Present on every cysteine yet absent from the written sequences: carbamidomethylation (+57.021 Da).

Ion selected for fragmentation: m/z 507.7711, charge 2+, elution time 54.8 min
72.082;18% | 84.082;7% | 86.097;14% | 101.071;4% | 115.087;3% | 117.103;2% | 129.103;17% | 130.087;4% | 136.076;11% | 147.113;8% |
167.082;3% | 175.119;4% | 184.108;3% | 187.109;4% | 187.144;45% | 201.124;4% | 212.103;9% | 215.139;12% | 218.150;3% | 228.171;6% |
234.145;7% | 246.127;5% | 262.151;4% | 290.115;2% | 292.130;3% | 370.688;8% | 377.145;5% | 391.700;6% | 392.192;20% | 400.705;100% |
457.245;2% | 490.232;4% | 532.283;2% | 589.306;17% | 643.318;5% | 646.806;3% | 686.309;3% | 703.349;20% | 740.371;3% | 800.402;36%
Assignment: TLPNGGNVSR (99%)
Modified residues: none
Theoretical neutral mass: 1013.5254 Da
Error: +2.2 ppm
Share of listed intensity explained: 72%
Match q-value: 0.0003
Source protein: Nucleolar complex protein 2 (NOC2, P39744)
Residues: 260-269
Measured neutral mass: 1013.528 Da
Fragment matches:
400.705 → y8++
187.144 → a2
800.402 → y8
703.349 → y7
392.192 → y8-NH3++
72.082 → Imm-V
589.306 → y6
86.097 → Imm-L/I
215.139 → b2
212.103 → int. PN
391.700 → y8-H2O++
262.151 → y2
187.109 → int. VS
175.119 → y1
184.108 → int. PN-CO
457.245 → y9++
532.283 → y5

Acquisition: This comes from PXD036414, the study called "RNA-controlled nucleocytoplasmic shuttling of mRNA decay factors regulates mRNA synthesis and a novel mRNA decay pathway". Biological source: Saccharomyces cerevisiae. The study asks how nucleocytoplasmic shuttling of the yeast mRNA decay factor Xrn1, imported by the karyopherin Kap120 through two nuclear localization sequences, controls mRNA synthesis and decay. Proteomics runs profile the interactome of FLAG-tagged Xrn1 purified from yeast. Experimental condition: treatment: anti-FLAG pull-down (bait Xrn1-FLAG); extract: SDS-PAGE in-gel tryptic digest. The protein sample was treated with trypsin for digestion. The mass spectrometer used was Q Exactive, with HCD as the fragmentation method.